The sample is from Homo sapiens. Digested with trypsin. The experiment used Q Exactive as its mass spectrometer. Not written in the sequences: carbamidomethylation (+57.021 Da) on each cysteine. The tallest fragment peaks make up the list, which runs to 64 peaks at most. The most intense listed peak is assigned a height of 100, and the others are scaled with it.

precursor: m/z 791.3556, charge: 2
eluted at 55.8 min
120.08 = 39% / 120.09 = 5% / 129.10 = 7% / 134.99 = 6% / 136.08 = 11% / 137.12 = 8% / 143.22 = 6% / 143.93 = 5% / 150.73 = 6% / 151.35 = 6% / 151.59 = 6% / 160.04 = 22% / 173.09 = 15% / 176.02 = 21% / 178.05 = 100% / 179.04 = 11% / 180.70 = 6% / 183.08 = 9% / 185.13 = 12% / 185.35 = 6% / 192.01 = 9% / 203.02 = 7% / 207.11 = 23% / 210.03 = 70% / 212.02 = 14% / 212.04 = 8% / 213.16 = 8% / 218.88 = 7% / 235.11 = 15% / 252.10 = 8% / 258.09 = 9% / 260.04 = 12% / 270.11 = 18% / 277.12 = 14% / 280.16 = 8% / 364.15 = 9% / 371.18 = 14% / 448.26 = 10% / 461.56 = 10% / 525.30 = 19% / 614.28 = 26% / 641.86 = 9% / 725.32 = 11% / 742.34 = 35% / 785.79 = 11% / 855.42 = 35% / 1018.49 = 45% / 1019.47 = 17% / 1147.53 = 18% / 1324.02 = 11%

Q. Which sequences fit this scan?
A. EASFEYLQNEGER[Label:13C(6)15N(4)]
Confidence in the match: very high
Lower-ranked matches: none

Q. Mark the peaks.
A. 120.08 F immonium | 136.08 Y immonium | 173.09 a2 | 183.08 b2-H2O | 185.13 y1 | 270.11 b3-H2O | 364.15 internal SFE | 614.28 y5 | 725.32 y6-NH3 | 742.34 y6 | 855.42 y7 | 1018.49 y8 | 1147.53 y9

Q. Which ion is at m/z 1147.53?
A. Peak m/z 1147.53 -> y9: the last 9 residues (EYLQNEGER), charge 1+.